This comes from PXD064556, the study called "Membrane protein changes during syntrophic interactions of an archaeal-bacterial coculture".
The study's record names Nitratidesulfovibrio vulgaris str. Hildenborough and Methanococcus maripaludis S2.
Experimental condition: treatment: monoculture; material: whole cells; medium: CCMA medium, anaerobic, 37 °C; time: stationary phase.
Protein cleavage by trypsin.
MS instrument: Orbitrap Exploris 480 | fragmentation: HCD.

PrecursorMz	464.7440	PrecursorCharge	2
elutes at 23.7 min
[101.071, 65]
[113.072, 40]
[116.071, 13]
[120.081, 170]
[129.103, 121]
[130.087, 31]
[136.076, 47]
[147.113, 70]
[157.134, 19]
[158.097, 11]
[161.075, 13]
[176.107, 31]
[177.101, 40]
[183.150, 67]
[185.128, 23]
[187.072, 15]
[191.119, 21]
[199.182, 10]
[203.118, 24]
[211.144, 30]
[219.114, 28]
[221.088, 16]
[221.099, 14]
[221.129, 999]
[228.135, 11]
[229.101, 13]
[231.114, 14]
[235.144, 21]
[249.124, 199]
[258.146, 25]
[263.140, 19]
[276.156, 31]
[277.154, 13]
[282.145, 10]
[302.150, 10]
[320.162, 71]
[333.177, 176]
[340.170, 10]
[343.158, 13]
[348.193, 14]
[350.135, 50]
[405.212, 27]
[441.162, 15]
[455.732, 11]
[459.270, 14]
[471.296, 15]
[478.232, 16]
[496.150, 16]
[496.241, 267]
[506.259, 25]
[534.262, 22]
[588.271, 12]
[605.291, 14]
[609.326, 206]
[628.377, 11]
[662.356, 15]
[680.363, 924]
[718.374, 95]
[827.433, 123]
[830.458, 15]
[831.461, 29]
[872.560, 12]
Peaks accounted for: 120.081 [immonium F] | 129.103 [y1-H2O] | 130.087 [y1-NH3] | 136.076 [immonium Y] | 147.113 [y1] | 157.134 [int AL-CO] | 185.128 [int AL] | 187.072 [int GE] | 191.119 [int FA-CO] | 219.114 [int FA] | 221.129 [a2] | 231.114 [b2-H2O] | 249.124 [b2] | 258.146 [y2-H2O] | 276.156 [y2] | 277.154 [int LY] | 302.150 [b3-H2O] | 320.162 [b3] | 333.177 [y3] | 348.193 [int ALY] | 350.135 [int YGE] | 405.212 [y7-H2O 2+] | 478.232 [y4-H2O] | 496.241 [y4] | 609.326 [y5] | 662.356 [y6-H2O] | 680.363 [y6] | 827.433 [y7]
Best candidate: TFALYGEK
Chance of being right: 99%
Elemental formula: C44H65N9O13 | Precursor mass error: +3.5 ppm | Explained intensity: 83% | Bonds covered: 7 of 7 | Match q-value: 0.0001 | Protein: Methyl coenzyme M reductase, component A2 (atwA, Q6LZK7) | Location: 119-126 | Neutral mass: 927.473 Da | Residues whose order the peaks leave open: none